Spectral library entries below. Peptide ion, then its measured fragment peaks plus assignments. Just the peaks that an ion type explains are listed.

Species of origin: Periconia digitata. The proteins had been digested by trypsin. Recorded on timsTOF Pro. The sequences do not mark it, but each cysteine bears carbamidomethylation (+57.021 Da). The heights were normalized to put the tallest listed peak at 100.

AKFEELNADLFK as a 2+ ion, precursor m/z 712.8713
347.205 1 b3+
407.263 2 y3+
476.242 2 b4+
593.325 1 y5+
605.285 3 b5+
703.866 1 precursor-H2O++
707.365 6 y6+
718.374 4 b6+
820.454 6 y7+
832.418 1 b7+
949.496 10 y8+
1018.484 2 b9+
1060.536 1 y9-H2O+
1078.538 8 y9+
1131.563 4 b10+
1225.606 18 y10+
1278.625 1 b11+
1353.692 8 y11+
1424.727 100 precursor+
Confidence: firm, 99%